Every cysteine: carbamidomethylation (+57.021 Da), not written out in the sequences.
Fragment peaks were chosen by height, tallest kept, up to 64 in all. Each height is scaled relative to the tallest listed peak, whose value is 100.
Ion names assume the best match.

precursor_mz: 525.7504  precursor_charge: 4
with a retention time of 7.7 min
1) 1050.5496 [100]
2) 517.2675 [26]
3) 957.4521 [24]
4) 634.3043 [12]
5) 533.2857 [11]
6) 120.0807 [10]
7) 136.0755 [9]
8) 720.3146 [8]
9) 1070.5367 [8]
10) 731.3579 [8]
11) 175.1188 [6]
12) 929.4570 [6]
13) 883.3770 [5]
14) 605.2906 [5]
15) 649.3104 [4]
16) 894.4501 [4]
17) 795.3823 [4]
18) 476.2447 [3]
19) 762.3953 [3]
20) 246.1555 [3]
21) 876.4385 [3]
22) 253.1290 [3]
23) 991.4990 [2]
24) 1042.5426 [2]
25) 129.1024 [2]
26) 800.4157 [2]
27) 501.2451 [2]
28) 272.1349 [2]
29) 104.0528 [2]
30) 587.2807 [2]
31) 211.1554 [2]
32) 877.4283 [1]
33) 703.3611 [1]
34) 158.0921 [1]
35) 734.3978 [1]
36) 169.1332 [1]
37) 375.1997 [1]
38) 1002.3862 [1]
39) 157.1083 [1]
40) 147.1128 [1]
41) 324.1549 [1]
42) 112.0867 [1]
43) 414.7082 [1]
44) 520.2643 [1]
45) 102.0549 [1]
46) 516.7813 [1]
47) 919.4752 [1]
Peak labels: y(1) = 175.1188; y(2) = 246.1555; y(3) = 375.1997; y(4) = 476.2447; y(5) = 605.2906; y(6) = 720.3146; y(7) = 883.3770; b(4) = 520.2643; b(6) = 634.3043; b(7) = 731.3579; b(8)(2+) = 414.7082; b(9) = 957.4521; b(10) = 1070.5367; y(1)-H2O = 157.1083; y(1)-NH3 = 158.0921; y(5)-H2O = 587.2807; a(7) = 703.3611; a(9) = 929.4570; a(10) = 1042.5426; internal PPE = 324.1549; imm(E) = 102.0549; imm(R-NH3) = 112.0867; imm(F) = 120.0807; imm(Y) = 136.0755
Leading candidate: RPEHGGPPELFYDETEAR [99%]
Calculated monoisotopic mass: 2098.9708 Da; Error: +0.8 ppm; Explained intensity: 40%; Backbone bonds with an ion: 13 of 17; Order not shown by the fragments: R1-H4

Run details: enzyme=trypsin. Analysis was carried out on Orbitrap Fusion Lumos.